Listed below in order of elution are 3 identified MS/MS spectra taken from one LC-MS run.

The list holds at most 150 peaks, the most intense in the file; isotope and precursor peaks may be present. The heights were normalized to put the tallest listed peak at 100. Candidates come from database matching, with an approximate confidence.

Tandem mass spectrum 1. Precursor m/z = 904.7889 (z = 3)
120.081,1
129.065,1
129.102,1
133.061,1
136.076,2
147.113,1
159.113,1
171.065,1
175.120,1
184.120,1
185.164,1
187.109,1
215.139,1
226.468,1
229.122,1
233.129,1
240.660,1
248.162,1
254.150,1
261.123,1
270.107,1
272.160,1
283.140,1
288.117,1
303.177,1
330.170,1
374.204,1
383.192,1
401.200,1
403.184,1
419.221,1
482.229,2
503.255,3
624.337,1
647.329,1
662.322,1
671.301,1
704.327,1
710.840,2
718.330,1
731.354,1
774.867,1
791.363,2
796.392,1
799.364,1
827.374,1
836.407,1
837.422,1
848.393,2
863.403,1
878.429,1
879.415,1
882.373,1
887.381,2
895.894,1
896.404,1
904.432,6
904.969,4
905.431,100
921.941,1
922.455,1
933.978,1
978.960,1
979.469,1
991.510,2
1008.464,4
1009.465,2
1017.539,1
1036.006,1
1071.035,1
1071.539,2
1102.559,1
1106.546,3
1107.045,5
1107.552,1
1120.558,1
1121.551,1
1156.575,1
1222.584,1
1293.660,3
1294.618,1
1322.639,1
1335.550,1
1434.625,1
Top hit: LGTEVAAINPADHTVTLPDGSAVGYDK picked at isotope +1 - strong, 85%
Monoisotopic mass: 2710.3450 Da
Measured neutral mass: 2711.345 Da (M+1 peak)
Assigned peaks:
y1: 147.113
y4: 482.229
y8: 796.392
y10: 1008.464
y12: 1222.584
y18++: 921.941
y19++: 978.960
y21++: 1071.035
y22++: 1106.546
b3: 272.160
b4: 401.200
y1-H2O: 129.102
b3-H2O: 254.150
b4-H2O: 383.192
b7-H2O: 624.337
b23-NH3++: 1107.045
internal-PDG: 270.107
internal-NPA: 283.140
internal-GTE: 288.117
imm Y: 136.076
y19++ iso1: 979.469
y10 iso1: 1009.465
y21++ iso1: 1071.539
b23-NH3++ iso1: 1107.552

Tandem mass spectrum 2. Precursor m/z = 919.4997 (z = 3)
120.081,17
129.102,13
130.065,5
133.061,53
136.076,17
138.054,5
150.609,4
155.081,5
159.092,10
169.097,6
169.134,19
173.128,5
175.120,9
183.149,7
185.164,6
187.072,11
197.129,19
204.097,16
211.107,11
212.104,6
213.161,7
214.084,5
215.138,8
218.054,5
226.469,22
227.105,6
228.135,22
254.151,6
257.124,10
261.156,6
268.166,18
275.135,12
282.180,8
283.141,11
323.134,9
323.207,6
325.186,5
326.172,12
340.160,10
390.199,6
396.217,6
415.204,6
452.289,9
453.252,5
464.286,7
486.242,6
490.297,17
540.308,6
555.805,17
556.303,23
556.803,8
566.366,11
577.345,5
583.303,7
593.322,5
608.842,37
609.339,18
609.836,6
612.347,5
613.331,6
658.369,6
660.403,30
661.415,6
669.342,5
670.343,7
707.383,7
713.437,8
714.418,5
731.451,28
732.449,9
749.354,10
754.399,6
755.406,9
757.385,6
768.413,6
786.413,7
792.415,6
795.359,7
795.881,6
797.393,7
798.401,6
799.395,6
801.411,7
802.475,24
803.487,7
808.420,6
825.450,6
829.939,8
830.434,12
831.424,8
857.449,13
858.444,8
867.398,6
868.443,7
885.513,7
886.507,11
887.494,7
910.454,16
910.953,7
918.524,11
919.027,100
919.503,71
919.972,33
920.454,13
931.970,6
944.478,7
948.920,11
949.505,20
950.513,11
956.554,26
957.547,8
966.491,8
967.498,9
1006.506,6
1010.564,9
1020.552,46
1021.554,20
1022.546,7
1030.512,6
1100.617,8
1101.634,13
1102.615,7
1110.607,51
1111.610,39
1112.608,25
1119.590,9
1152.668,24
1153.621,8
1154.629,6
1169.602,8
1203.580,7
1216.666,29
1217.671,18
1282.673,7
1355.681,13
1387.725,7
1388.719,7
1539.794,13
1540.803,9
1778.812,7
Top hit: LAPLGPVYQAGTLSGNPVAM(+15.99)AAGLTTLR picked at isotope +1 - strong, 85%
Monoisotopic mass: 2754.4738 Da
Measured neutral mass: 2755.477 Da (M+1 peak)
Assigned peaks:
y1: 175.120
y4: 490.297
y6: 660.403
y7: 731.451
y8: 802.475
y9: 949.505
y10: 1020.552
y12: 1216.666
y12++: 608.842
y14: 1387.725
b3: 282.180
b5: 452.289
b10: 1010.564
b16: 1539.794
y7-H2O: 713.437
y7-NH3: 714.418
y9-CH4SO: 885.513
y10-CH4SO: 956.554
y11-NH3: 1102.615
y12-CH4SO: 1152.668
internal-GPV: 254.151
internal-QAG: 257.124
internal-PLG: 268.166
internal-PLGPV: 464.286
imm Y: 136.076
y12++ iso1: 609.339
y12++ iso2: 609.836
y7 iso1: 732.449
y9 iso1: 950.513
y10 iso1: 1021.554
y12 iso1: 1217.671
y14 iso1: 1388.719
b16 iso1: 1540.803

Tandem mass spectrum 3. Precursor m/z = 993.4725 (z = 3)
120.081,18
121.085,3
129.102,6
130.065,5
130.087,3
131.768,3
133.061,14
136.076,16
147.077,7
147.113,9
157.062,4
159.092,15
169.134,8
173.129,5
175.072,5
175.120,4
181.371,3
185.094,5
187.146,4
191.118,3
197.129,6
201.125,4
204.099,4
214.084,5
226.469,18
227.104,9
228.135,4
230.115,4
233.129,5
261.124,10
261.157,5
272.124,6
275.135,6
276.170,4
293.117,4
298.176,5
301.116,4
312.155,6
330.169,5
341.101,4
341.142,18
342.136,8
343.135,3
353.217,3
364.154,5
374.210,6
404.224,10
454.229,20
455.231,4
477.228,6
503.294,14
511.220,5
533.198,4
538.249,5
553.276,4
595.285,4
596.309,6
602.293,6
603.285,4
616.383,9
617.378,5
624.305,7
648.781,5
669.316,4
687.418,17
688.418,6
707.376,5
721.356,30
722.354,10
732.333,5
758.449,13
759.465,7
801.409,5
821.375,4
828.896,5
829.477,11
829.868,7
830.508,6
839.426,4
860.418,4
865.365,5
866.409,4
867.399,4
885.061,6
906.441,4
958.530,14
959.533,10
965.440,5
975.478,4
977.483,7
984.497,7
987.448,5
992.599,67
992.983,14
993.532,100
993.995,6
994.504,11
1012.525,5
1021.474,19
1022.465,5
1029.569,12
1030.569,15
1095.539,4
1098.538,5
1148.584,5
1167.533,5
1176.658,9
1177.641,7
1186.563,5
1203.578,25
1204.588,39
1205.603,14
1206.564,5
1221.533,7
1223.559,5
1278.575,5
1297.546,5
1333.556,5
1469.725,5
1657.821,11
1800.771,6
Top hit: EYFVTHGYDTTLDDAAFAEAAALVQTR picked at isotope +3 - strong, 90%
Monoisotopic mass: 2974.3985 Da
Measured neutral mass: 2977.396 Da (M+3 peak)
Assigned peaks:
y1: 175.120
y2: 276.170
y3: 404.224
y4: 503.294
y5: 616.383
y6: 687.418
y7: 758.449
y8: 829.477
y9: 958.530
y10: 1029.569
y11: 1176.658
b2: 293.117
y10-NH3: 1012.525
b11-H2O++: 648.781
internal-AEA: 272.124
internal-TLD-H2O: 312.155
internal-TLD: 330.169
imm F: 120.081
imm Y: 136.076
imm F iso1: 121.085
y6 iso1: 688.418
y9 iso1: 959.533
y10 iso1: 1030.569

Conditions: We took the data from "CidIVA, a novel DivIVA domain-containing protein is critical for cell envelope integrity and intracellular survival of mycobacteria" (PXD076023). FLAG immunoprecipitation from cell lysates; reduction with TCEP, alkylation with iodoacetamide, trypsin digestion 16 h at 37 °C, C18 cleanup; LC-MS/MS on Orbitrap, Proteome Discoverer results. Sample conditions: organism: Mycobacterium smegmatis; material: cell lysate immunoprecipitate; treatment: anti-FLAG pull-down; time: 12 h growth. Proteolysis: trypsin. The measurements used orbitrap as the mass spectrometer and HCD for fragmentation.